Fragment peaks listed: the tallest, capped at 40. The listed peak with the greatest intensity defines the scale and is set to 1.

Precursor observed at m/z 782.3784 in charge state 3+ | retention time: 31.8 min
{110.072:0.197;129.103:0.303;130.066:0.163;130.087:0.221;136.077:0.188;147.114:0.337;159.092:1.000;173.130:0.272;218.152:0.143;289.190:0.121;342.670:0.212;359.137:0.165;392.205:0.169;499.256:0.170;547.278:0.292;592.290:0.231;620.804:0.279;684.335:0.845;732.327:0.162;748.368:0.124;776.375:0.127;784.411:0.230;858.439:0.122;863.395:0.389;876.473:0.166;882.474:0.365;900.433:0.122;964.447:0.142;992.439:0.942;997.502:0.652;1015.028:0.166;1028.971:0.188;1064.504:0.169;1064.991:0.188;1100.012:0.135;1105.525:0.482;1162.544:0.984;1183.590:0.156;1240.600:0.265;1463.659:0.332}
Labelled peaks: [(159.092, "imm W"), (1162.544, "b10"), (992.439, "b8"), (684.335, "y6"), (997.502, "y9"), (1105.525, "b9"), (863.395, "b7"), (882.474, "y8"), (147.114, "y1"), (1463.659, "b12"), (129.103, "y1-H2O"), (547.278, "y5"), (620.804, "y11^2"), (173.130, "a2"), (1240.600, "y11"), (592.290, "y10^2"), (130.087, "y1-NH3"), (342.670, "y6^2"), (110.072, "imm H"), (1028.971, "b17^2"), (499.256, "y9^2"), (1064.504, "b18^2"), (392.205, "y7^2"), (359.137, "int(GWD)"), (732.327, "b12^2"), (1183.590, "y10"), (218.152, "y2"), (964.447, "b16^2"), (1100.012, "b19^2"), (776.375, "prec-H2O^3"), (748.368, "b6"), (289.190, "y3")]
Proposed sequence: SIERFDDELGWDVVHEEAAK - firm, 99%
PTMs: none | Calculated mass: 2344.0972 Da | Precursor mass error: +6.9 ppm | Matched intensity: 89% | Bond coverage: 14 of 19 | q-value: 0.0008 | Measured neutral mass: 2344.113 Da | Cleavage: one end was not made by the enzyme

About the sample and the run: Material from Desulfofundulus sp. TPOSR was analysed. The sample: strain: TPOSR (DSM 110707); genome: GCF_011393055.1; material: cells; treatment: methanol (20 mM) as electron donor; time: mid-exponential phase. enzyme=trypsin. MS instrument: Orbitrap Exploris 480 | fragmentation: HCD.